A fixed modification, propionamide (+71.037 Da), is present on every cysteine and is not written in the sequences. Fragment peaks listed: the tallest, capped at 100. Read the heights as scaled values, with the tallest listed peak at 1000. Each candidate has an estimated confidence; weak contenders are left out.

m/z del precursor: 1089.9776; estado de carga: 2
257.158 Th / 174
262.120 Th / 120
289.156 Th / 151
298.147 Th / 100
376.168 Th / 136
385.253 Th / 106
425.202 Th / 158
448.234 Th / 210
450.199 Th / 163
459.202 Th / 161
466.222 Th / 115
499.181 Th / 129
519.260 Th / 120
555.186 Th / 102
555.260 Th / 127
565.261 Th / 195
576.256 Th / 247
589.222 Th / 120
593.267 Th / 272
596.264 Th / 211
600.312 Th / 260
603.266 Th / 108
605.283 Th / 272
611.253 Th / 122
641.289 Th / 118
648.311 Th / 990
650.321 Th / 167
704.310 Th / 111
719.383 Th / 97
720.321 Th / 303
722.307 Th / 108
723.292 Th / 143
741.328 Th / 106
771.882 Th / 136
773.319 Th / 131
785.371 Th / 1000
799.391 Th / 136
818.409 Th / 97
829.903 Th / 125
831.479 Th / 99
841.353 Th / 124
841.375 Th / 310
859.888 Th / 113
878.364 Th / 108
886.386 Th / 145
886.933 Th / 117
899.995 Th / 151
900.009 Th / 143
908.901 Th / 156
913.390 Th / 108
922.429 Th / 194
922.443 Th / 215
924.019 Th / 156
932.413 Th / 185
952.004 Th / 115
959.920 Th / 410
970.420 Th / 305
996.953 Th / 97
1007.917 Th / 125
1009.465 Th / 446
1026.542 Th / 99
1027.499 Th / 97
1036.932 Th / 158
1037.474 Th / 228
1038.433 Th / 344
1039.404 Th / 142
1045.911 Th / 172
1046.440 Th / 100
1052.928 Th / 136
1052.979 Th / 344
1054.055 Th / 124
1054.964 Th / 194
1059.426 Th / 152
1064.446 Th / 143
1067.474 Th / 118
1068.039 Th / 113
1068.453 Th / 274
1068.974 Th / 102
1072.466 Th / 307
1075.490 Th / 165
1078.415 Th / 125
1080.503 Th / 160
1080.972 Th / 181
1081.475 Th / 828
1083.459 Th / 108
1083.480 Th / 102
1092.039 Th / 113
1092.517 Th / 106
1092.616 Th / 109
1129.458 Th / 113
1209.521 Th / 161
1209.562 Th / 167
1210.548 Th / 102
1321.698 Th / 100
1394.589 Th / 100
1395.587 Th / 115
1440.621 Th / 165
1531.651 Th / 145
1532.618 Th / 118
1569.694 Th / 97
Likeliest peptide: FNTTFETEEASHHEACVR (confident, 99%)
Chemical formula: C92H135N27O33S
Calculated mass: 2177.9436 Da
Precursor error: -1.4 ppm
Share of listed intensity explained: 38%
Backbone bonds with an ion: 11 of 17
Protein: Septin-8 (SEPTIN8, Q92599)
Fragment annotation:
- 785.371: y6
- 648.311: y5
- 1081.475: precursor-NH3 2+
- 1009.465: y8
- 841.375: b7
- 970.420: b8
- 720.321: y12 2+
- 593.267: b5-H2O
- 605.283: y10 2+
- 596.264: y10-H2O 2+
- 448.234: y3
- 922.429: y7
- 1080.972: precursor-H2O 2+
- 257.158: y2-NH3
- 1209.562: y10
- 1080.503: y9
- 908.901: y15 2+
- 1531.651: b13
- 723.292: b6-NH3
- 262.120: b2
- 1395.587: b12 M+1
- 722.307: b6-H2O
- 1394.589: b12

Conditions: Material from Homo sapiens was analysed. Experimental condition: material: cerebral cortex; clinical group: chronic traumatic encephalopathy; extract: sarkosyl-insoluble fraction. The sample was digested using trypsin. Instrument used: timsTOF Pro.